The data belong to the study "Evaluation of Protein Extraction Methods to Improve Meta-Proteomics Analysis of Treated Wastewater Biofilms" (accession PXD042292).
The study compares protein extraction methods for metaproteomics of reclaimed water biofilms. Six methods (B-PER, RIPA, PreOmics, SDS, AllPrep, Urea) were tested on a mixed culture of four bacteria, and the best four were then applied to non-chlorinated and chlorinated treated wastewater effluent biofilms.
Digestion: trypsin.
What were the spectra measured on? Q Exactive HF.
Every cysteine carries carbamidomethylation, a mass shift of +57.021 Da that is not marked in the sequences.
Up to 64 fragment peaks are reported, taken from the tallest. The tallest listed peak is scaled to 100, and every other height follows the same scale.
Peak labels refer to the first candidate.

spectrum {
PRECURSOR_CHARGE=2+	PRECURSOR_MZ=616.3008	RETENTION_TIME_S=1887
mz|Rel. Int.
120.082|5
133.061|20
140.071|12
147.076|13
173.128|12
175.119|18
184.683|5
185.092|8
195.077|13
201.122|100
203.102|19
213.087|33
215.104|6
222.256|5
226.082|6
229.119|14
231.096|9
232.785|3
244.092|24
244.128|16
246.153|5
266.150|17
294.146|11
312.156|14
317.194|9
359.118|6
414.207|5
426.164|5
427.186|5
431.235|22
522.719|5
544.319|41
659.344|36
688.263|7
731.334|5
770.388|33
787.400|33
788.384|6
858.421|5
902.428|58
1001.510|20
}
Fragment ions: 175.119 = y1 +R | 246.153 = y2 +A | 317.194 = y3 +A | 431.235 = y4 +N | 544.319 = y5 +I | 659.344 = y6 +D | 787.400 = y7 +Q | 902.428 = y8 +D | 1001.510 = y9 +V | 231.096 = b2 +ET | 414.207 = y4-NH3 | 770.388 = y7-NH3 | 213.087 = b2-H2O | 312.156 = b3-H2O | 427.186 = b4-H2O | 203.102 = a2 | 173.128 = internal TV-CO | 201.122 = internal TV | 229.119 = internal DI | 244.092 = internal DQ | 359.118 = internal DQD
Call: ETVDQDINAAR [0.99]
Elemental formula: C49H82N16O21
Matched intensity: 75%
Backbone bonds with an ion: 9 of 10
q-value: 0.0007
Source protein: ATP synthase subunit b (atpF, S7XTR9)
Residues: 107-117
Order not shown by the fragments: E1-T2